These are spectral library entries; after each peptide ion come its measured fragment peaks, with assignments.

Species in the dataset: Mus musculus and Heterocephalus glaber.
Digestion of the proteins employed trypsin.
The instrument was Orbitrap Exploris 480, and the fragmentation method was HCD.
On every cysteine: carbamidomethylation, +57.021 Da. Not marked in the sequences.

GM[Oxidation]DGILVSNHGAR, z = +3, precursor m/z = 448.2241
110.07 15 imm H
113.07 8
120.08 8
124.04 35
141.07 12 b2-CH4SO
175.12 18 y1
185.17 8
187.15 11
188.04 13
197.13 5
199.18 5
205.06 19 b2
209.10 10
215.14 5
222.66 8
227.93 10
227.96 7
258.14 7
260.14 8
260.62 5
272.15 6
286.14 17 internal DGI
288.13 7
303.18 10 y3
310.15 7
321.16 11 y6++
352.13 9
353.88 41
370.69 16 y7++
377.56 14
399.23 6 internal DGIL
405.24 17
411.24 24
421.21 5
421.55 5
423.23 6
426.89 10 parent-CH4SO+++
427.23 22 y8++
440.24 11 y4
461.78 38
512.29 5 y10++
521.80 8
530.31 37
539.29 8 b6-CH4SO
543.29 54
554.29 12 y5
557.32 6
565.83 69
573.35 5
594.34 6
607.35 5
607.84 14
616.36 100
621.34 7
624.29 7 y6-NH3
641.31 60 y6
668.34 9
693.38 8
710.40 8
740.38 35 y7
747.38 6
792.45 7
809.48 5
853.47 23 y8
Confidence: 0.99